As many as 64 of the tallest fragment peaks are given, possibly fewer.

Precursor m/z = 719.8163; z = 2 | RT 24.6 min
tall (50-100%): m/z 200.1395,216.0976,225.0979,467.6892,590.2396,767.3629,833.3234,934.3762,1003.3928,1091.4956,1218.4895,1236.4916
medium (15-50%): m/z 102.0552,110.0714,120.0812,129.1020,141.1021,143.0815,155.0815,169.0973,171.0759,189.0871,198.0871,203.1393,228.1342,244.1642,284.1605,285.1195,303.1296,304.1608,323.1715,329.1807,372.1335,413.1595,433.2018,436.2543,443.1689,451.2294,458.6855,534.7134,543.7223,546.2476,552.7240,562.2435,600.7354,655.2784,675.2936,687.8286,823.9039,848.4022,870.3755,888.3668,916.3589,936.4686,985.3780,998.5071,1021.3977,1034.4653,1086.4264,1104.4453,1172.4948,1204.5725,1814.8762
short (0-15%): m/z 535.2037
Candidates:
1. SHM(ox)AFENTSTNIA [0.99]
Modified residues: oxidation on M3; Formula: C59H91N17O23S; Theoretical neutral mass: 1437.6194 Da; Intensity explained: 60%; Protein match: UTP--glucose-1-phosphate uridylyltransferase (SMACR_04810, A0A8S8ZWD4); Observed mass: 1437.618 Da; Specificity: one end was not made by the enzyme; Order taken from the database: S1-H2, E6-N7, T10-N11
Peak assignments: {"E immonium": 102.0552, "H immonium": 110.0714, "F immonium": 120.0812, "int TS-H2O": 171.0759, "int TS": 189.0871, "int NT-H2O": 198.0871, "int NI-CO": 200.1395, "y(2)": 203.1393, "int NT": 216.0976, "b(2)": 225.0979, "int NI": 228.1342, "int NTS-H2O": 285.1195, "int NTS": 303.1296, "int TNI": 329.1807, "b(3)": 372.1335, "b(4)": 443.1689, "b(8)-H2O++": 458.6855, "b(8)++": 467.6892, "b(10)-H2O++": 552.7240, "a(5)": 562.2435, "b(5)": 590.2396, "b(6)-CH4SO": 655.2784, "b(12)++": 675.2936, "b(7)": 833.3234, "b(8)-CH4SO": 870.3755, "b(8)-H2O": 916.3589, "b(8)": 934.3762, "b(9)-H2O": 1003.3928, "b(9)": 1021.3977, "b(10)-H2O": 1104.4453, "b(11)-CH4SO": 1172.4948, "b(11)-H2O": 1218.4895, "b(11)": 1236.4916}

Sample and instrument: Sample source (organism): Sordaria macrospora. Experimental condition: strain: R19027 (wild type); genotype: wild type; genome: PRJNA391581; material: mycelium; time: 7 days; medium: BMM liquid medium; method: trypsin digestion, pH 8. The sample was digested using trypsin.